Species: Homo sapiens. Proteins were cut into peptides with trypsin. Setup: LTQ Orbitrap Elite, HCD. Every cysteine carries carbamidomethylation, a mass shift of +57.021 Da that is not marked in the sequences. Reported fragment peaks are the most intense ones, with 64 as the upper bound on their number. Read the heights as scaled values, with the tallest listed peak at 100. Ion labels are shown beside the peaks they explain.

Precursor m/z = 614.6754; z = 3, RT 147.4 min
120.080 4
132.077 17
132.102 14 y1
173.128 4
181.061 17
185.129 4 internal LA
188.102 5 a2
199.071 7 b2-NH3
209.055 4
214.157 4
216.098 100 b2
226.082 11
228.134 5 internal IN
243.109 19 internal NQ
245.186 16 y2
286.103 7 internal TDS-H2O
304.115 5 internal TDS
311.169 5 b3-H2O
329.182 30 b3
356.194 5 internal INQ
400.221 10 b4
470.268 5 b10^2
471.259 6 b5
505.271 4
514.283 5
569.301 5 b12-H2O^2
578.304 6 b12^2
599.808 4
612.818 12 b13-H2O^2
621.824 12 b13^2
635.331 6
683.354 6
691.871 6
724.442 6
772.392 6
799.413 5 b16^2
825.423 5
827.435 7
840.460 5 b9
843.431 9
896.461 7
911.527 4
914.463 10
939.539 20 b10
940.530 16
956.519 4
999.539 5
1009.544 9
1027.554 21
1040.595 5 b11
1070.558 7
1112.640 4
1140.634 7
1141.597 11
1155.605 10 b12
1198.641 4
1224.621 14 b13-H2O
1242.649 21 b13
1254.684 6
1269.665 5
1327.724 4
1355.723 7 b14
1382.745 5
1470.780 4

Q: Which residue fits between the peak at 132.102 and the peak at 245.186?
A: Gap of 113.084 observed, consistent with residue mass 113.084 for leucine or isoleucine (L/I).

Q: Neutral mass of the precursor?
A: 1841.004 Da = 3 × (m/z − 1.00728).

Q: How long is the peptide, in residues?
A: 18 residues.

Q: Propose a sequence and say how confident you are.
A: SQLAAAARAVTDSINQLI
Confidence: 99%

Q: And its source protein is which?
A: Talin-1 (TLN1, Q9Y490), residues 1333 to 1350.

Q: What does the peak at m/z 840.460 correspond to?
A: m/z: 840.460 | Ion: b9 | Description: the first 9 residues (SQLAAAARA), charge 1+

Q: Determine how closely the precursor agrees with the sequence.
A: m/z calculated: 614.6742. Resulting error: +2.0 ppm.

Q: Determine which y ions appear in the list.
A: y1 and y2.